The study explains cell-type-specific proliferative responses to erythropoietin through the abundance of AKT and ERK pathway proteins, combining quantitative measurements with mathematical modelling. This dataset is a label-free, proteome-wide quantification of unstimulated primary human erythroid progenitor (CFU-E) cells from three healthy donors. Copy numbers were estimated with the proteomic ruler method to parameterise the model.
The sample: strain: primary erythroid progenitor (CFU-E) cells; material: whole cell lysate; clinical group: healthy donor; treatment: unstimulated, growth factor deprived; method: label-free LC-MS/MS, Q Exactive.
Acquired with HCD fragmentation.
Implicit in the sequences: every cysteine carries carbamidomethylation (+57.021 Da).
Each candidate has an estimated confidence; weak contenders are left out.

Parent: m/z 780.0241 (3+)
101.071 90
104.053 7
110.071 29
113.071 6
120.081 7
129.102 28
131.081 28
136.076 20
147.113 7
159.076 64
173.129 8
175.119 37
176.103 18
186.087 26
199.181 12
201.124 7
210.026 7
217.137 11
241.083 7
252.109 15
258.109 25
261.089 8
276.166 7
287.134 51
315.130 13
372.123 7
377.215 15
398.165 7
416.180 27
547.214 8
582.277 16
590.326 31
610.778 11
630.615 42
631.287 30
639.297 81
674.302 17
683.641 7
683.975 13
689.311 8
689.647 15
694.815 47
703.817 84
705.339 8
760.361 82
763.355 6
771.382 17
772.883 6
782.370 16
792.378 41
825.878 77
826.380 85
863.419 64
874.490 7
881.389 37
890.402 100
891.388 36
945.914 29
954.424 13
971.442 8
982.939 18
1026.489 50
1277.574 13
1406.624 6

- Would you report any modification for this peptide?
  Yes, this peptide carries oxidation on M7.

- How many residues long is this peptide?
  A total of 21 residues.

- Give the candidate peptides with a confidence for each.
  - QKTGQEM[Oxidation]IEGGHYASDNVTTR - 0.90

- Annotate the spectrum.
  101.071: a1, 104.053: immonium M, 110.071: immonium H, 120.081: b2-H2O(2+), 131.081: internal-TG-CO, 136.076: immonium Y, 159.076: internal-TG, 173.129: internal-VT-CO, 175.119: y1, 186.087: internal-GQ, 201.124: internal-VT, 252.109: internal-GGH, 258.109: internal-QE, 276.166: y2, 287.134: internal-TGQ, 315.130: internal-GQE, 377.215: y3, 416.180: internal-TGQE, 582.277: y10(2+), 590.326: y5, 610.778: y11(2+), 639.297: y12(2+), 694.815: y13-H2O(2+), 703.817: y13(2+), 760.361: y14(2+), 792.378: y7, 863.419: y8, 1026.489: y9, 1277.574: y12, 1406.624: y13